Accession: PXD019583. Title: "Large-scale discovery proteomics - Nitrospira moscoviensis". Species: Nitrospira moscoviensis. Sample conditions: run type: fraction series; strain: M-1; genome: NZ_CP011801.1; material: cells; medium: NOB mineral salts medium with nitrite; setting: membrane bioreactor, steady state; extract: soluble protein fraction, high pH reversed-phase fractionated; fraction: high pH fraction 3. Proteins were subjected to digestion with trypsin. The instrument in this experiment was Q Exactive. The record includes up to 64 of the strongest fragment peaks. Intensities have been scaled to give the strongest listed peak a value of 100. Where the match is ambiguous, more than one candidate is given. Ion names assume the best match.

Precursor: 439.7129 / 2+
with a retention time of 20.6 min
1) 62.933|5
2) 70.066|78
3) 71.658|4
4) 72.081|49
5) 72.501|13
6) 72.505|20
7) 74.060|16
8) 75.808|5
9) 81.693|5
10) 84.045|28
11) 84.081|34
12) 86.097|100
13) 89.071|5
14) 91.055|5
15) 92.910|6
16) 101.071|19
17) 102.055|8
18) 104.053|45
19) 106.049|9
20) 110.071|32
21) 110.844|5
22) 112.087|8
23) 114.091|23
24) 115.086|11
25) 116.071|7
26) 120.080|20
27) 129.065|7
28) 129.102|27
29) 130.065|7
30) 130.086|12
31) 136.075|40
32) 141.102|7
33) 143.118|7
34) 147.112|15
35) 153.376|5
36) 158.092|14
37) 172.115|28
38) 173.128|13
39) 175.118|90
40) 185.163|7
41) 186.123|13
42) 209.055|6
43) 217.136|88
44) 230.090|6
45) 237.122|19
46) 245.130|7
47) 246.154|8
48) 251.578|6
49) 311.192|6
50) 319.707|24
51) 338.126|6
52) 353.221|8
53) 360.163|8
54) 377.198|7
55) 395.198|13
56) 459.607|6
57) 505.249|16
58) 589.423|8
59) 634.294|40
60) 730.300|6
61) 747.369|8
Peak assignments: 175.118 -> y1 +R, 246.154 -> y2 +A, 377.198 -> y3 +M, 505.249 -> y4 +Q, 634.294 -> y5 +E, 747.369 -> y6 +I, 245.130 -> b2 +MI, 158.092 -> y1-NH3, 360.163 -> y3-NH3, 217.136 -> a2, 84.045 -> immonium E-H2O, 86.097 -> immonium L/I, 101.071 -> immonium Q, 102.055 -> immonium E, 104.053 -> immonium M, 112.087 -> immonium R-NH3
Shortlist: {"MIEQMAR": 0.99}
Mods: none
Elemental formula: C35H63N11O11S2
Theoretical neutral mass: 877.4150 Da
Precursor error: -4.3 ppm
Explained intensity: 43%
Cleavages seen: 6 of 6
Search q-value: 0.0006
From protein: Polynucleotide adenylyltransferase region (NITMOv2_3747, A0A0K2GGP4)
Precursor neutral mass: 877.411 Da
Residues the ladder does not order: none